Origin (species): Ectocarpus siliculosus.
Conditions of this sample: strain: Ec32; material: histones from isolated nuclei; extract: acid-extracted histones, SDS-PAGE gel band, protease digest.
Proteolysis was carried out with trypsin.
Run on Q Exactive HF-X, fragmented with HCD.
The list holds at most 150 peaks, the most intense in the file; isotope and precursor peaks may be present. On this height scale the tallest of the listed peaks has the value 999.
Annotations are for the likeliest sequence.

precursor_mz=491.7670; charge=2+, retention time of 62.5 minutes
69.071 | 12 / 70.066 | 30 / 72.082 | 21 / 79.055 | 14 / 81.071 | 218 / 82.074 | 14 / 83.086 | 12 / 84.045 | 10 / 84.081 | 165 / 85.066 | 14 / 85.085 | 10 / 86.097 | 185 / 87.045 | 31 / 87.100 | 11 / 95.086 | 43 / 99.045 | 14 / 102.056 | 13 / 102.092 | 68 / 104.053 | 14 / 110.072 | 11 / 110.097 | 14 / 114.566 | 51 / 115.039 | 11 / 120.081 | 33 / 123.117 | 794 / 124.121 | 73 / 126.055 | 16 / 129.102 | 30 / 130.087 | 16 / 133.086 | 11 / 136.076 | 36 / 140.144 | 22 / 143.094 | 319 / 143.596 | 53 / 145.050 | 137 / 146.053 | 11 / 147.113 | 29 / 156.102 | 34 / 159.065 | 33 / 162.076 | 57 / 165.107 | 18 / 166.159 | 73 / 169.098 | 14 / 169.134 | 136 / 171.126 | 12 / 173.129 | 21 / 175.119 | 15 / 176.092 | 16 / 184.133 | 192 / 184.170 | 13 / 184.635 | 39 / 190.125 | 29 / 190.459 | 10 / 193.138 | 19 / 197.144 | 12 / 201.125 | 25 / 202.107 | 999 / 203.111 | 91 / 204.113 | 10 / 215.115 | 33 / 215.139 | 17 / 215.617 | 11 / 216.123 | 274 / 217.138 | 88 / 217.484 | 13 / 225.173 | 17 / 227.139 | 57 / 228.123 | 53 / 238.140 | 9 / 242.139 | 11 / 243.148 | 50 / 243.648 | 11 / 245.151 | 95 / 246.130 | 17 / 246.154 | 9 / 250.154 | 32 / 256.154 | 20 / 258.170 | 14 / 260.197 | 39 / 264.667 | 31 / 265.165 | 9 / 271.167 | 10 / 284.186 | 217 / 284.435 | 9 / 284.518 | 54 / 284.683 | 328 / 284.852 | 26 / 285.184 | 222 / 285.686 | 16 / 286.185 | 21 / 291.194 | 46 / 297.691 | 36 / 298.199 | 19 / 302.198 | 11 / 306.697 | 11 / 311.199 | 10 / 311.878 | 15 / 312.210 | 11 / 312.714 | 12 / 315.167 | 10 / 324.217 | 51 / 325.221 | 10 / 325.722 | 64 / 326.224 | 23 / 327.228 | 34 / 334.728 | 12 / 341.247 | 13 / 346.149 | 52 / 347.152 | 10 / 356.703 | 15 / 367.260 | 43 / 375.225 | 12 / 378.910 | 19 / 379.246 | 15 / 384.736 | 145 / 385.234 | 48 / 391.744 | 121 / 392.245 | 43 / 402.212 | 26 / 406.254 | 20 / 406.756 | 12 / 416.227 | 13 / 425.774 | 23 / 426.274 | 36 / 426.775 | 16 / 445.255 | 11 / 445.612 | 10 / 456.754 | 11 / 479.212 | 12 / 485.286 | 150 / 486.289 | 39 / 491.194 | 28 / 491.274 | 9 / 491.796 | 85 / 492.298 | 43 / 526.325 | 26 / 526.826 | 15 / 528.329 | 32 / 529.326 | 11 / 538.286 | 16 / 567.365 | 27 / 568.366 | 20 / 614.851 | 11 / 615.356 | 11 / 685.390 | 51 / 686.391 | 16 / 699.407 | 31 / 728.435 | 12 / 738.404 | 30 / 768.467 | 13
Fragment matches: 147.113: y(1), 260.197: y(2), 375.225: y(3), 538.286: y(4), 738.404: y(6), 129.102: y(1)-18, 130.087: y(1)-17, 217.138: a(2), 84.081: Imm-K-17, 86.097: Imm-L/I, 104.053: Imm-M, 136.076: Imm-Y, 85.085: Imm-K-17 isotope, 87.100: Imm-L/I isotope
Possible sequences:
- LMSIYDLK - probable, 90%
Modifications: none
Formula: C45H75N9O13S
Calculated monoisotopic mass: 981.5205 Da
Error: -1.1 ppm
Matched intensity: 8%
Organism: Ectocarpus siliculosus
Observed mass: 981.519 Da